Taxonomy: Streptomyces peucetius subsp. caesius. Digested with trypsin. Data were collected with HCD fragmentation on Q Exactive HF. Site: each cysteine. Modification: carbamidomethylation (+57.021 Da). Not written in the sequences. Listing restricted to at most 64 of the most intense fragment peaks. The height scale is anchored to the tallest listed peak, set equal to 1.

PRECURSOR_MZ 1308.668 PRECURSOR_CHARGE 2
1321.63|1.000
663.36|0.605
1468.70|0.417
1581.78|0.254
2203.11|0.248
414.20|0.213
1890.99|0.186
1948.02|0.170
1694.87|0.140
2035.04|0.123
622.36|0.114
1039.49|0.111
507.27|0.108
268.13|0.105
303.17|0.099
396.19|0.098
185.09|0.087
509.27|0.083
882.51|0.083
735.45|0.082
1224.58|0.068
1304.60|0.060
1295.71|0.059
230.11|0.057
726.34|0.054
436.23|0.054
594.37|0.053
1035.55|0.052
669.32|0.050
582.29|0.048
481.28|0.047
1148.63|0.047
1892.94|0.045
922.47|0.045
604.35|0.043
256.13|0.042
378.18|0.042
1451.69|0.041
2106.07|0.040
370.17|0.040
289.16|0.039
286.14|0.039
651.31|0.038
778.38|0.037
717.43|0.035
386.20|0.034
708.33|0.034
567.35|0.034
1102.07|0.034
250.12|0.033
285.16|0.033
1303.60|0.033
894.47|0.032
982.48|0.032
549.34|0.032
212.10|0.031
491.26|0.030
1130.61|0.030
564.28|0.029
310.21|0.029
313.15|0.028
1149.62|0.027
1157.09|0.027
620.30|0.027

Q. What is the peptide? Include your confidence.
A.
1) PSTQPASGPVLLFPGQGGFDGVAFNR: 99%

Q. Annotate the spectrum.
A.
185.09: b2
212.10: internal TQ-H2O
230.11: internal TQ
256.13: internal PAS
268.13: b3-H2O
286.14: b3
289.16: y2
310.21: internal PVL
313.15: internal PASG
386.20: a4
396.19: b4-H2O
414.20: b4
436.23: y3
507.27: y4
509.27: internal PASGPV
564.28: b6-H2O
582.29: b6
651.31: b7-H2O
663.36: y6
669.32: b7
708.33: b8-H2O
726.34: b8
778.38: y7
894.47: a10
922.47: b10
982.48: y9
1035.55: b11
1039.49: y10
1102.07: y22++
1130.61: b12-H2O
1148.63: b12
1157.09: y23-H2O++
1224.58: y12
1295.71: b13
1303.60: y13-H2O
1304.60: y13-NH3
1321.63: y13
1451.69: y14-NH3
1468.70: y14
1581.78: y15
1694.87: y16
1890.99: y18
1948.02: y19
2035.04: y20
2106.07: y21
2203.11: y22

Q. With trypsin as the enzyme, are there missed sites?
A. No missed cleavages.

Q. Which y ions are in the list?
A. y2, y3, y4, y6, y7, y9, y10, y12, y13, y14, y15, y16, y18, y19, y20, y21 and y22.

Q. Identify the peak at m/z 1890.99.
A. m/z 1890.99 is assigned as y18, that is, the last 18 residues (PVLLFPGQGGFDGVAFNR), charge 1+.

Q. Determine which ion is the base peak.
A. Peak m/z 1321.63 -> y13: the last 13 residues (PGQGGFDGVAFNR), charge 1+.